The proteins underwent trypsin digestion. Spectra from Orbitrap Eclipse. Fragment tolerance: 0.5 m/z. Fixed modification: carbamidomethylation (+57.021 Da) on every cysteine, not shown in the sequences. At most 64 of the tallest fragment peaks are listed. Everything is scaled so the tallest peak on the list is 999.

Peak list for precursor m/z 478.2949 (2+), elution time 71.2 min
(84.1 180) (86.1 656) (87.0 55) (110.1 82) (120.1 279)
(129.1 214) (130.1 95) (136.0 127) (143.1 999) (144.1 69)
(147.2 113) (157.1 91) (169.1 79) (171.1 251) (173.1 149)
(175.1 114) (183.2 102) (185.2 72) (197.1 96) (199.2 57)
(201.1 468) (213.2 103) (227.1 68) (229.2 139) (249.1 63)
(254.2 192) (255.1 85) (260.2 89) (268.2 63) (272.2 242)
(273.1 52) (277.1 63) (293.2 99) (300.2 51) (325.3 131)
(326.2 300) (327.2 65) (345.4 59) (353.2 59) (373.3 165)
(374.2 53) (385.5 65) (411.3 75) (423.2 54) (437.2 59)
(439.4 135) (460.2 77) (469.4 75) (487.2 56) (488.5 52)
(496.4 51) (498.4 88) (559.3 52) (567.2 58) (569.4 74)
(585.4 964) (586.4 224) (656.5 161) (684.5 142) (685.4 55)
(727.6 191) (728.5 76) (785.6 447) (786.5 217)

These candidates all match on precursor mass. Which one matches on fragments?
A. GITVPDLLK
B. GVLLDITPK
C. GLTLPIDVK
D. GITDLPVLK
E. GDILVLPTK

Option A: GITVPDLLK. Matched b and y ions stand at 10 for A, 4 for B, 6 for C, 8 for D and 4 for E.

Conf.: 99%
Peak labels:
147.2,y1
260.2,y2
373.3,y3
585.4,y5
293.2,y5++
684.5,y6
785.6,y7
171.1,b2
272.2,b3
129.1,y1-H2O
254.2,b3-H2O
353.2,b4-H2O
143.1,a2
469.4,precursor-H2O++
86.1,immonium L/I
374.2,y3 isotope
586.4,y5 isotope
685.4,y6 isotope
786.5,y7 isotope